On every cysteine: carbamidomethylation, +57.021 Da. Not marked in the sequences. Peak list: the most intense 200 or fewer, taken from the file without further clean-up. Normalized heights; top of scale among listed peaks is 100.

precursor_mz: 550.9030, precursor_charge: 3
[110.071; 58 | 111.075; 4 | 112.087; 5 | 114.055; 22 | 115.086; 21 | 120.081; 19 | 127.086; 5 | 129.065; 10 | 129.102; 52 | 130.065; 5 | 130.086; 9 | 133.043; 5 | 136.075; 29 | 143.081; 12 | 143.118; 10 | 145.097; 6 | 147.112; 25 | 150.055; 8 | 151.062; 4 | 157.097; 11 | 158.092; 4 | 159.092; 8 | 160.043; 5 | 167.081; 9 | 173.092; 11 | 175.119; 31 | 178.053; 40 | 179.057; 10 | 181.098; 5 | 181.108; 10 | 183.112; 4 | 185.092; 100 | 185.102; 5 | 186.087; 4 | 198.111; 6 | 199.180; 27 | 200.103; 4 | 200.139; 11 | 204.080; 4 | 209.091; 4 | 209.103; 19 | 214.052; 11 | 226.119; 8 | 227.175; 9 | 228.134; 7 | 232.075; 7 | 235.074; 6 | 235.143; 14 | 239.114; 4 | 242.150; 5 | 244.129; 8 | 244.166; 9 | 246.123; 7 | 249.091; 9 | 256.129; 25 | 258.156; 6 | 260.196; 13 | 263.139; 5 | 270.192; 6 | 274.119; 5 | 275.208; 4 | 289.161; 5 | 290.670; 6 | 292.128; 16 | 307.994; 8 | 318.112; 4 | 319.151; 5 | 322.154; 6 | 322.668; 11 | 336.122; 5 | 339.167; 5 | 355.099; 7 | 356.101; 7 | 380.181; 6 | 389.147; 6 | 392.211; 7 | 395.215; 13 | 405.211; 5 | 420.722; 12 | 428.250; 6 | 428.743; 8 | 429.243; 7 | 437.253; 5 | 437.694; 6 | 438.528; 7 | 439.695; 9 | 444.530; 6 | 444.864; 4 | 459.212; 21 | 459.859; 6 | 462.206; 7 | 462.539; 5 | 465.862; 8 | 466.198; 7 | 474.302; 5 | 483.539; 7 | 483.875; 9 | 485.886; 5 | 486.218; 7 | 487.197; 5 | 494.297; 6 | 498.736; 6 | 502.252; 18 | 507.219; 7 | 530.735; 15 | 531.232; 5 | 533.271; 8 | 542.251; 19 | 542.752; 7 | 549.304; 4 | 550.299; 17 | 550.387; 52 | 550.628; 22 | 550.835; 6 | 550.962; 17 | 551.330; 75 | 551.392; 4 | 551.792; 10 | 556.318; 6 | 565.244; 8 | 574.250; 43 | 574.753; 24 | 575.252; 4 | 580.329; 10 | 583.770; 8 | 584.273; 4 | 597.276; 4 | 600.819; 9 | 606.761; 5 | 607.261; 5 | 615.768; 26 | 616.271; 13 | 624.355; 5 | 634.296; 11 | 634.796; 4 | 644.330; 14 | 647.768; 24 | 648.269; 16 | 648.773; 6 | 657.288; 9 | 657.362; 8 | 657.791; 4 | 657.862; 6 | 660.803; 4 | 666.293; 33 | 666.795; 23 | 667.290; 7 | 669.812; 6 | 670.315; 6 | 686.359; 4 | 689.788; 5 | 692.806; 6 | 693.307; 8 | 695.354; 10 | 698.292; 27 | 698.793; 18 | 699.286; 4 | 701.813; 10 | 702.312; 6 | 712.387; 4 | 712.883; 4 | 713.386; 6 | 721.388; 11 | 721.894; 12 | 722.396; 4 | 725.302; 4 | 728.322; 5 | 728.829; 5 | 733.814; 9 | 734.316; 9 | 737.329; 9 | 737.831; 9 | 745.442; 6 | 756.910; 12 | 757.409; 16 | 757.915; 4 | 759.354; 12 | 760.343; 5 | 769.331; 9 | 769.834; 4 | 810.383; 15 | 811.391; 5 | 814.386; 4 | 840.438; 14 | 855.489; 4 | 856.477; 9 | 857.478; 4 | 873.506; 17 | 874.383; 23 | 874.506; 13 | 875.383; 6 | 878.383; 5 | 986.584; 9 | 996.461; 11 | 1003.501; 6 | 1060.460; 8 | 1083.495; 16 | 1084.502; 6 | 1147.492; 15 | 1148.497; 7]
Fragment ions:
- y1 +R, 175.119
- y2 +M(ox), 322.154
- y3 +H, 459.212
- y5 +GK, 644.330
- y5^2, 322.668
- y6 +D, 759.354
- y6^2, 380.181
- y7 +D, 874.383
- y7^2, 437.694
- y8 +W, 1060.460
- y8^2, 530.735
- y9 +S, 1147.492
- y9^2, 574.250
- y10^2 +M(ox), 647.768
- y11^2 +T, 698.292
- y11^3, 465.862
- y12^2 +A, 733.814
- y13^2 +A, 769.331
- b1 +(ac)-A, 114.055
- b2 +A, 185.092
- b3 +A, 256.129
- y1-17, 158.092
- y2-64, 258.156
- y3-64, 395.215
- y5-64, 580.329
- y5-64^2, 290.670
- y6-64, 695.354
- y7-64, 810.383
- y8-64, 996.461
- y8-64^2, 498.736
- y9-64, 1083.495
- y9-64^2, 542.251
- y9-18^2, 565.244
- y10-64^2, 615.768
- y11-64^2, 666.293
- y12-64^2, 701.813
- y12-17^2, 725.302
- y13-64^2, 737.329
- b2-18, 167.081
- b4-18, 339.167
- a2, 157.097
- a3, 228.134
- internal AAT-18, 226.119
- internal AAT, 244.129
- internal TM(ox)S-18, 318.112
- internal TM(ox)S, 336.122
- internal SWD, 389.147
- H immonium, 110.071
- R-17 immonium, 112.087
- W immonium, 159.092
- H immonium+i, 111.075
- y11^3+i, 466.198
- y8^2+i, 531.232
- y9-64^2+i, 542.752
- y9^2+i, 574.753
- y9^2+2i, 575.252
- y10-64^2+i, 616.271
- y10^2+i, 648.269
- y10^2+2i, 648.773
- y11-64^2+i, 666.795
- y11-64^2+2i, 667.290
- y11^2+i, 698.793
- y12-64^2+i, 702.312
- y12^2+i, 734.316
- y13-64^2+i, 737.831
- y13^2+i, 769.834
- y7-64+i, 811.391
- y7+i, 875.383
- y9-64+i, 1084.502
- y9+i, 1148.497
Peptide: (ac)-AAATM(ox)SWDDGKHM(ox)R [very high]
PTMs: acetylation on the N-terminus, oxidation on M5 and oxidation on M13
Monoisotopic mass: 1649.6926 Da
Order not fixed by the main ion series: G10-K11

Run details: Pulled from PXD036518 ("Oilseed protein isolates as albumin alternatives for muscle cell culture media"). Digestion protease: trypsin. The fragmentation method was HCD, and the measurements were made on Orbitrap Exploris 480.